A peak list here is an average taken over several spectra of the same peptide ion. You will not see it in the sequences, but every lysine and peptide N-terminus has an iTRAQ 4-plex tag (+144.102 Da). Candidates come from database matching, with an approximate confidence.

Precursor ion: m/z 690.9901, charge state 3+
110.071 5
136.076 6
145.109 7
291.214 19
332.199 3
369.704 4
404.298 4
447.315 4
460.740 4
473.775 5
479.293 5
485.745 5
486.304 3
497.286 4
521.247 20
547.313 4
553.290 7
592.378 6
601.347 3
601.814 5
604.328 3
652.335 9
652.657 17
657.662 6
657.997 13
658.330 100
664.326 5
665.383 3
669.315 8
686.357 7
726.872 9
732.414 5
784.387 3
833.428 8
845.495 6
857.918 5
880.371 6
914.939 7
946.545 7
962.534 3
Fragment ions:
291.21 → y1
447.32 → y2
332.20 → y4^2
521.25 → b3
880.37 → b6
732.41 → y5-98
845.50 → y6-98
946.55 → y7-98
473.78 → y7-98^2
547.31 → y8-98^2
604.33 → y9-98^2
726.87 → y11-98^2
784.39 → y12-98^2
857.92 → y13-98^2
658.33 → p-98^3
145.11 → intact tag
Candidate: NFDMNNFTIS[+79.9663]SERK (more likely than not, 75%); else NFDMNNFTISS[+79.9663]ERK (less likely, 20%)
Same sequence; the site is what is uncertain.

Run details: Biological source: Plasmodium falciparum. Fragmentation by HCD.